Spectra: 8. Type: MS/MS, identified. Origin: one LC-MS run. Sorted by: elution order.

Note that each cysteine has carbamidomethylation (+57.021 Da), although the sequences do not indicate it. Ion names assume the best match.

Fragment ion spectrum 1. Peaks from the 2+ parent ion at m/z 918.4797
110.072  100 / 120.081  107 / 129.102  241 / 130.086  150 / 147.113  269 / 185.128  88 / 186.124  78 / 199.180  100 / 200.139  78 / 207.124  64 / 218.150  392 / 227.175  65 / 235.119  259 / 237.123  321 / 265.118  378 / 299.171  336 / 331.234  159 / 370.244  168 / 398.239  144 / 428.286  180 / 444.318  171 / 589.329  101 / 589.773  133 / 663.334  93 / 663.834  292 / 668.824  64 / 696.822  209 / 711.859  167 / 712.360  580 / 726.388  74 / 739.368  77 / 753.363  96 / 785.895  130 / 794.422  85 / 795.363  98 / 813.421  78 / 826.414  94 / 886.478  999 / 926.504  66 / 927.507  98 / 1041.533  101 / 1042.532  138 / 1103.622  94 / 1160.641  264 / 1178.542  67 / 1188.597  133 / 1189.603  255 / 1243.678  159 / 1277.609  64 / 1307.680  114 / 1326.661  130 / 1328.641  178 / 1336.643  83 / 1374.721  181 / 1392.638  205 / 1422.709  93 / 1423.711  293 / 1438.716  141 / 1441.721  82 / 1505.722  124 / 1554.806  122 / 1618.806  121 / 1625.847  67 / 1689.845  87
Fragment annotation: parent-CH4SO 2+ at 886.478, y2 at 218.150, b3 at 299.171, y1 at 147.113, y10 at 1160.641, y1-H2O at 129.102, b12 2+ at 696.822, b12 at 1392.638, y12-CH4SO at 1374.721, b12-CH4SO at 1328.641, y4 at 444.318, a4 at 370.244, y11-CH4SO at 1243.678, y3 at 331.234, y1-NH3 at 130.086, b4 at 398.239, y12 at 1438.716, b13 at 1505.722, b14-CH4SO at 1554.806, b14 at 1618.806, y11 at 1307.680, b13 2+ at 753.363, y9 at 1103.622, y14 2+ at 826.414, b2 at 185.128, b15 at 1689.845, y14-CH4SO 2+ at 794.422, b13-CH4SO at 1441.721, y2-H2O at 200.139, b15-CH4SO at 1625.847, b11 at 1277.609
Top candidate: LANVMM[Oxidation]GPYRQDLLAK (confidence 0.98)
Chemical formula: C80H134N22O23S2; Matched intensity: 53%; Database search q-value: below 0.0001; Species: Homo sapiens

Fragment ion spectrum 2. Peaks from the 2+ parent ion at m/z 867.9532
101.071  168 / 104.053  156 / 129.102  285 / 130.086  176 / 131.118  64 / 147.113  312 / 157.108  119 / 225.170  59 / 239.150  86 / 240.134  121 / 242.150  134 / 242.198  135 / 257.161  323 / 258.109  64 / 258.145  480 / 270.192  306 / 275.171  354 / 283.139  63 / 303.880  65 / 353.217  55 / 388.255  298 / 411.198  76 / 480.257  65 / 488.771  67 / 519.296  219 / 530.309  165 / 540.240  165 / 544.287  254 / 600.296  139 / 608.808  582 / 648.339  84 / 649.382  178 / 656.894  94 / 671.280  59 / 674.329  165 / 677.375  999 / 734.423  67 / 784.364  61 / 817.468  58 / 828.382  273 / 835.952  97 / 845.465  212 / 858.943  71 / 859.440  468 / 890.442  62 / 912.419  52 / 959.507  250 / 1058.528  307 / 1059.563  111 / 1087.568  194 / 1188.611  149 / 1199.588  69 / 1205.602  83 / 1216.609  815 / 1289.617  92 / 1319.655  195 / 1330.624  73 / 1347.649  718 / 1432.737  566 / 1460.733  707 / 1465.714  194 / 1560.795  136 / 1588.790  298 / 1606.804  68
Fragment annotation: b5 at 677.375, b10 at 1216.609, b11 at 1347.649, b12 at 1460.733, b10 2+ at 608.808, a12 at 1432.737, y2-NH3 at 258.145, parent-NH3 2+ at 859.440, y2 at 275.171, y2-H2O at 257.161, y1 at 147.113, y9 at 1058.528, b2 at 270.192, y3 at 388.255, b13 at 1588.790, y1-H2O at 129.102, b9 2+ at 544.287, b8 at 959.507, y4 at 519.296, b7 at 845.465, a11 at 1319.655, b9 at 1087.568, y12 at 1465.714, a5 at 649.382, y1-NH3 at 130.086, immonium Q at 101.071, b4 at 530.309, internal-PANQE at 540.240, b11 2+ at 674.329, immonium M at 104.053, a10 at 1188.611, b10-NH3 2+ at 600.296, y13-H2O at 1560.795, a2 at 242.198, internal-LQ at 242.150, y5 at 648.339, y10 at 1205.602, internal-PANQ at 411.198, b11-NH3 at 1330.624, parent-H2O 2+ at 858.943, b10-NH3 at 1199.588, b8 2+ at 480.257, internal-QE at 258.109, internal-PAN at 283.139, y7 at 890.442, internal-PANQEM at 671.280, a7 at 817.468
Top candidate: RIPYFPANQEMLQK (confidence 0.99)
Chemical formula: C79H123N21O21S; Matched intensity: 89%; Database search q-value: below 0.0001; Species: Homo sapiens

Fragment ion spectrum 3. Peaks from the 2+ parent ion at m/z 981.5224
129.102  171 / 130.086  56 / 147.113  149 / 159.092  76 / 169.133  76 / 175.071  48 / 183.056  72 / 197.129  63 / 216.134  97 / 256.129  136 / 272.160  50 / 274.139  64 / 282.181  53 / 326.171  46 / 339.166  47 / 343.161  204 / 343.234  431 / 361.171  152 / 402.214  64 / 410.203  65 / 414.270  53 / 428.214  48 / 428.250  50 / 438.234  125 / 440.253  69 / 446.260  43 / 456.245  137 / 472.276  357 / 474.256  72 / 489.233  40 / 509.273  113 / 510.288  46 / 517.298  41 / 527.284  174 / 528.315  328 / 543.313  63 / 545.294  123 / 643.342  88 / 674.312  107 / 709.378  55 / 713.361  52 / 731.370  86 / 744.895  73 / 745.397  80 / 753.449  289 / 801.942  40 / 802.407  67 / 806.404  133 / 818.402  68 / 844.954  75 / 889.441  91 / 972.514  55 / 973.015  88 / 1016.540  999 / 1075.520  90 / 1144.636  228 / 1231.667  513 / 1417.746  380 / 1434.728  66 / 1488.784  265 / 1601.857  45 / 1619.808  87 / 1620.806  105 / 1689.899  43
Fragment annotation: y10 at 1016.540, y12 at 1231.667, y3 at 343.234, y13 at 1417.746, y6 at 528.315, y14 at 1488.784, y11 at 1144.636, b4-H2O at 343.161, b6-H2O at 527.284, y1-H2O at 129.102, b4 at 361.171, y1 at 147.113, b5-H2O at 456.245, b3-H2O at 256.129, y8 at 806.404, b6 at 545.294, b16 13C at 1620.806, internal-SK at 216.134, y7 at 643.342, parent-NH3 2+ at 973.015, b16 at 1619.808, b7 at 731.370, y14 2+ 13C at 745.397, internal-PV-CO at 169.133, immonium W at 159.092, y16 2+ at 844.954, y14 2+ at 744.895, b5 at 474.256, b8 at 818.402, b13 at 1434.728, internal-WSK at 402.214, b3 at 274.139, internal-PV at 197.129, y1-NH3 at 130.086, y13 2+ at 709.378, parent-H2O 2+ at 972.514, y4 at 414.270, b7-H2O at 713.361, internal-SLA at 272.160, b2 at 175.071, y15 at 1601.857, a5 at 446.260, a6 at 517.298, internal-PIYD at 489.233
Top candidate: SSVSLAWSKPIYDGGAPVK (confidence 0.99)
Chemical formula: C90H140N22O27; Matched intensity: 77%; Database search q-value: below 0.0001; Species: Homo sapiens

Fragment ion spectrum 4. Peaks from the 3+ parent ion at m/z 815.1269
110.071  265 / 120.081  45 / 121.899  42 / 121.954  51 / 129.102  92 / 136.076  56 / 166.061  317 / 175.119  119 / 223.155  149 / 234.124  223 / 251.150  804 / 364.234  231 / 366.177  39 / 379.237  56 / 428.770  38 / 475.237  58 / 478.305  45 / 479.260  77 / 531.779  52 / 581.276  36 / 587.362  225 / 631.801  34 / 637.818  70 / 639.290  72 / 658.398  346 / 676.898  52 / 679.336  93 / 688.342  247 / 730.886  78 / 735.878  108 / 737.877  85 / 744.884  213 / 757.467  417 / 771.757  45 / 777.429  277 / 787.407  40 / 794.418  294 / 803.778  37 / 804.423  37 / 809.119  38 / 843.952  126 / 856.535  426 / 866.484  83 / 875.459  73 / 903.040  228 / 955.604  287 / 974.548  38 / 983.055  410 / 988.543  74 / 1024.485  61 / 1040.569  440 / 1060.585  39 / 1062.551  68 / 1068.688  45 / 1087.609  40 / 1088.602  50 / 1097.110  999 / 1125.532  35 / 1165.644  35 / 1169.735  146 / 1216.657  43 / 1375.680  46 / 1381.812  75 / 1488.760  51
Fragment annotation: y20 2+ at 1097.110, b2 at 251.150, y19 2+ at 1040.569, y8 at 856.535, y7 at 757.467, y18 2+ at 983.055, y6 at 658.398, b14 2+ at 794.418, y9 at 955.604, y21 3+ at 777.429, immonium H at 110.071, b12 2+ at 688.342, b3 at 364.234, y17 2+ at 903.040, y5 at 587.362, b13 2+ at 744.884, a2 at 223.155, y11 at 1169.735, b15 2+ at 843.952, y1 at 175.119, b13-H2O 2+ at 735.878, b12-H2O 2+ at 679.336, b4 at 479.260, y13 at 1381.812, b5 at 639.290, b11 2+ at 637.818, b9 at 1062.551, b8 2+ at 475.237, y7 2+ at 379.237, b9 2+ at 531.779, b13 at 1488.760, y20-NH3 2+ at 1088.602, b12 at 1375.680, y9 2+ at 478.305, y10 at 1068.688, internal-HLD at 366.177, parent-H2O 3+ at 809.119, y18-NH3 2+ at 974.548, y8 2+ at 428.770, y21 2+ at 1165.644
Top candidate: IHLDCPGRIPDTIVVVAGNKLR (confidence 0.99)
Chemical formula: C107H183N33O30S; Matched intensity: 82%; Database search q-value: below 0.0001; Species: Homo sapiens

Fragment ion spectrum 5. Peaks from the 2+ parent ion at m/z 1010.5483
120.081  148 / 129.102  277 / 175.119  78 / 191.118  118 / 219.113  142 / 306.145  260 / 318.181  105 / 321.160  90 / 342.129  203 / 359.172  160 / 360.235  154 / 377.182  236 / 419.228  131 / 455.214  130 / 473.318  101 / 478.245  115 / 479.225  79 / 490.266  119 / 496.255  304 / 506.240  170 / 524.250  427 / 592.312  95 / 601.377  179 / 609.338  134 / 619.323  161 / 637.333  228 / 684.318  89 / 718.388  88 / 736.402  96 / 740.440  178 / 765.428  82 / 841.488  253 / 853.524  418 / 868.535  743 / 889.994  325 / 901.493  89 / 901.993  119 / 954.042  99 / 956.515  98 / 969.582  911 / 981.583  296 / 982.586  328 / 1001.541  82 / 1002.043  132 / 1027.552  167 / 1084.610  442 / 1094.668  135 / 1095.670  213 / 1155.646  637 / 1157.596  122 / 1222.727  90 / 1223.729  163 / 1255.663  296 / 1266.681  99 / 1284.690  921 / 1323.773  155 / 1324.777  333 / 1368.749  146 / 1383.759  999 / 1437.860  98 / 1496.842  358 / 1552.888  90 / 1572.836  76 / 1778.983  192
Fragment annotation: y13 at 1383.759, y12 at 1284.690, y9 at 969.582, y8 at 868.535, y11 at 1155.646, y10 at 1084.610, b5 at 524.250, y14 at 1496.842, a5 at 496.255, y1-H2O at 129.102, internal-FTG at 306.145, b4 at 377.182, b6 at 637.333, y5 at 601.377, b5-H2O at 506.240, b6-H2O at 619.323, b4-H2O at 359.172, y3 at 360.235, immonium F at 120.081, b2 at 219.113, a6 at 609.338, parent-H2O 2+ 13C at 1002.043, internal-TGFI at 419.228, y17 2+ 13C at 901.993, a2 at 191.118, internal-GFI at 318.181, y4 at 473.318, y12-H2O at 1266.681, b7 at 736.402, y17 2+ at 901.493, b7-H2O at 718.388, parent-H2O 2+ at 1001.541
Top candidate: AFTGFIVEADTPGIQIGRK (confidence 0.99)
Chemical formula: C92H146N24O27; Matched intensity: 63%; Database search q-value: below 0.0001; Species: Homo sapiens

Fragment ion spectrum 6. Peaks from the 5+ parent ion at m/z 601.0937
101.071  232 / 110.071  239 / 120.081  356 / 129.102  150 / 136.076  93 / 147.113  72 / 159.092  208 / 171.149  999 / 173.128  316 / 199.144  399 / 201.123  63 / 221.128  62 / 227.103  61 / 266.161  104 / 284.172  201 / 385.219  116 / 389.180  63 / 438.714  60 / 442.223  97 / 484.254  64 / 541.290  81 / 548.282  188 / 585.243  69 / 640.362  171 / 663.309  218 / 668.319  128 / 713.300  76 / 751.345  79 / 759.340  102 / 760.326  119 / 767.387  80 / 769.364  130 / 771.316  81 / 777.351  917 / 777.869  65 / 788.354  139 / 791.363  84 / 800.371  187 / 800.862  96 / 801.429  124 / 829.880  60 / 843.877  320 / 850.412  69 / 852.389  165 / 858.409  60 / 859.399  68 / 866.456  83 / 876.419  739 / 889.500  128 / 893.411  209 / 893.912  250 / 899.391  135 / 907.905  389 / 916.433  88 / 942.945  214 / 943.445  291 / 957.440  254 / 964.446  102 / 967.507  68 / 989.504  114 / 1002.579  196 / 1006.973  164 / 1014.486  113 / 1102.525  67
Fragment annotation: a2 at 171.149, y6 at 777.351, y7 at 876.419, b2 at 199.144, immonium F at 120.081, b16 2+ 13C at 943.445, immonium H at 110.071, immonium Q at 101.071, y5 at 663.309, b16 2+ at 942.945, immonium W at 159.092, y2 at 284.172, y4 at 548.282, b6 at 640.362, b17 2+ at 1006.973, y1-H2O at 129.102, y6-NH3 at 760.326, y3 at 385.219, y8 at 989.504, y2-H2O at 266.161, y6-H2O at 759.340, internal-GRPM at 442.223, immonium Y at 136.076, b8 at 866.456, y1 at 147.113, b14 2+ at 850.412, y7-NH3 at 859.399, b9 at 967.507, y13 2+ at 777.869, b9 2+ at 484.254, y6 2+ at 389.180, internal-PE at 227.103, y7 2+ at 438.714, y7-H2O at 858.409
Top candidate: VVGRPMPETFWFHDGQQIVNDYTHK (confidence 0.99)
Chemical formula: C137H197N37O38S; Matched intensity: 63%; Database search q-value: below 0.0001; Species: Homo sapiens

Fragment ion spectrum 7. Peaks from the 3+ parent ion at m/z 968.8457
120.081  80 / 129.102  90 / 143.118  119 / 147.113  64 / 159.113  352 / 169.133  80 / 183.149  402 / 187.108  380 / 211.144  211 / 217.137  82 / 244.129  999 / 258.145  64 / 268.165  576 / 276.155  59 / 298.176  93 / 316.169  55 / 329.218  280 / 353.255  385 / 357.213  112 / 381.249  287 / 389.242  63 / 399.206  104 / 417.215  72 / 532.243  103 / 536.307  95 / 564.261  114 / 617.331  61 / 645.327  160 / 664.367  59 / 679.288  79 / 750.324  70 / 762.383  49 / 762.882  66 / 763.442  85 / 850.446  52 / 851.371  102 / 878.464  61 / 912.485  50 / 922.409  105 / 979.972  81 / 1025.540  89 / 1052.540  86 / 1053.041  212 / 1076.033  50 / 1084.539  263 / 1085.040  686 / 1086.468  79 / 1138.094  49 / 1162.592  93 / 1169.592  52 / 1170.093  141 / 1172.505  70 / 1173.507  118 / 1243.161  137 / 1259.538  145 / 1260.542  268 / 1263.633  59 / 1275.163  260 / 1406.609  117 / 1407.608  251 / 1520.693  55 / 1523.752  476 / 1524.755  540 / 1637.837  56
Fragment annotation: b3 at 244.129, internal-GLP at 268.165, y12 13C at 1524.755, y12 at 1523.752, b2 at 187.108, a2 at 159.113, internal-GLPI at 381.249, a4 at 329.218, y18 2+ at 1084.539, y18-CH4SO 2+ 13C at 1053.041, internal-PLSSM[Oxidation]I at 645.327, y20 2+ 13C at 1170.093, b4 at 357.213, internal-PLSSM[Oxidation] at 532.243, y4 at 536.307, y9 at 1162.592, internal-PLS at 298.176, y1-H2O at 129.102, y18-CH4SO 2+ at 1052.540, y6 at 763.442, immonium F at 120.081, y12 2+ 13C at 762.882, y2-H2O at 258.145, y1 at 147.113, y3 at 389.242, y7 at 878.464, y5 at 664.367, y2 at 276.155, y10 at 1263.633, y20 2+ at 1169.592, y18-NH3 2+ at 1076.033, y12 2+ at 762.383
Top candidate: SVGLPIGLPLSSM[Oxidation]IPYTHFDVQFLEK (confidence 0.99)
Chemical formula: C136H210N30O38S; Matched intensity: 57%; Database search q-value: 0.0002; Species: Homo sapiens
Likely also present: LMATLFSSYATADTGDSGK, charge 2, m/z 968.45; its peaks: b3 at 316.169, b4 at 417.215, y6 at 564.261, y7 at 679.288, y8 at 750.324, y9 at 851.371, y10 at 922.409, y12 at 1172.505, y13 at 1259.538, y14 at 1406.609

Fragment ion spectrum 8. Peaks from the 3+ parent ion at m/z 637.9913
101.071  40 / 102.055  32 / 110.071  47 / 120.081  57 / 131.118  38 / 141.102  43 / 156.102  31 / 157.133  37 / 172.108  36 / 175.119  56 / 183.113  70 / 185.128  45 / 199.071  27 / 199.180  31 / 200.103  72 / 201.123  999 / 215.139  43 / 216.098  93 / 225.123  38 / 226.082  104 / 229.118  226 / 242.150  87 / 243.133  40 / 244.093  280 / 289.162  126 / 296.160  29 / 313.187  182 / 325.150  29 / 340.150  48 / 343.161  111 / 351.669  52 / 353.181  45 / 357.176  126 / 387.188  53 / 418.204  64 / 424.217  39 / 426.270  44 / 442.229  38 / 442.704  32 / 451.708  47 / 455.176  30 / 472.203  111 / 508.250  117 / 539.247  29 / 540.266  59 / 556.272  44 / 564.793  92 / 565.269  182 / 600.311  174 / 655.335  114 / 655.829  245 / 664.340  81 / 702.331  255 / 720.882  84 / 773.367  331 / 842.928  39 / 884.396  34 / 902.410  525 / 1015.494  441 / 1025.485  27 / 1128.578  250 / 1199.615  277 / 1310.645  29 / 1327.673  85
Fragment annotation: a2 at 201.123, y7 at 902.410, y8 at 1015.494, y6 at 773.367, internal-NE at 244.093, y10 at 1199.615, y5 at 702.331, y9 at 1128.578, y11-NH3 2+ at 655.829, b2 at 229.118, internal-LQA at 313.187, y4 at 565.269, y10 2+ at 600.311, internal-LNE at 357.176, y2 at 289.162, y8 2+ at 508.250, y11-H2O 2+ at 655.335, b3 at 343.161, b4 at 472.203, internal-NE-H2O at 226.082, internal-NE-CO at 216.098, y9 2+ at 564.793, internal-LQ at 242.150, y11 at 1327.673, y12 2+ at 720.882, y11 2+ at 664.340, internal-QA at 200.103, y3 at 418.204, immonium F at 120.081, y1 at 175.119, y6 2+ at 387.188, y5 2+ at 351.669, y7 2+ at 451.708, immonium H at 110.071, internal-AL at 185.128, internal-LQAL at 426.270, internal-EL-CO at 215.139, internal-EL at 243.133, immonium Q at 101.071, internal-ELQA at 442.229, internal-EL-H2O at 225.123, internal-AL-CO at 157.133, internal-QA-CO at 172.108, y7-H2O at 884.396, immonium E at 102.055, y7-H2O 2+ at 442.704, b4-NH3 at 455.176, b3-H2O at 325.150, y11-NH3 at 1310.645
Top candidate: DLNELQALIEAHFENR (confidence 0.99)
Chemical formula: C83H130N24O28; Matched intensity: 92%; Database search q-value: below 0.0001; Species: Homo sapiens

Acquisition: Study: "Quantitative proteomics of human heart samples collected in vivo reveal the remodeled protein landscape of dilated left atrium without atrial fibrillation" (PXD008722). Source species: Homo sapiens. The sample: material: right atrium biopsy; clinical group: mitral valve regurgitation; fraction: 5. The protease here was trypsin. Note that the data were acquired on Q Exactive with HCD fragmentation.